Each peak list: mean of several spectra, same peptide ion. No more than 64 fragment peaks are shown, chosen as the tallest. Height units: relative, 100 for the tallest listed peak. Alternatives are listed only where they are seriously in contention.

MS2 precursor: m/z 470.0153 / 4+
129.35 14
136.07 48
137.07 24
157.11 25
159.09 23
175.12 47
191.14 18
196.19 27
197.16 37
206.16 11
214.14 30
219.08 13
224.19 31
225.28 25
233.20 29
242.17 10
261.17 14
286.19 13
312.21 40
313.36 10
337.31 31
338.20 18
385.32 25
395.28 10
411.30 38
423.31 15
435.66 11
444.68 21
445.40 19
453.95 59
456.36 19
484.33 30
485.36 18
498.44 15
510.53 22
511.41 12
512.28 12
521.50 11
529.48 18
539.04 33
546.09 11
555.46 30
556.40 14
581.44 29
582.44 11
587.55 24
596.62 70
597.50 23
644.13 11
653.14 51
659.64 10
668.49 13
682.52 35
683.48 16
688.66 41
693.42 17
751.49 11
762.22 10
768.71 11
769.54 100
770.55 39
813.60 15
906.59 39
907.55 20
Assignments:
- 175.12: y1
- 206.16: y3 2+
- 214.14: a2
- 224.19: b2-H2O
- 242.17: b2
- 312.21: y2
- 337.31: b3-H2O
- 385.32: y7 2+
- 411.30: y3
- 453.95: y8 2+
- 484.33: b4-H2O
- 510.53: y9 2+
- 539.04: y10 2+
- 546.09: b10-H2O 2+ or y15 3+
- 581.44: y5
- 582.44: y5 iso1
- 596.62: y11 2+
- 653.14: y12 2+
- 668.49: b6-H2O or b13-H2O 2+
- 682.52: y6
- 683.48: y6 iso1
- 688.66: y13 2+
- 751.49: y7-H2O
- 762.22: y14 2+
- 769.54: y7
- 770.55: y7 iso1
- 906.59: y8
- 907.55: y8 iso1
Assignment: QLLFALDGLHSTGIVHR
Chance of being right: 99%
Could also be: none in contention
Molecular formula: C85H137N25O23; Monoisotopic mass: 1876.0319 Da; Intensity explained: 57%; Bond coverage: 14 of 16; Order not fixed by the main ion series: Q1-L2, G13-I14

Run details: The sample material stems from Zea mays. Fragmentation | HCD. Fragment m/z values are accurate only to about 0.5.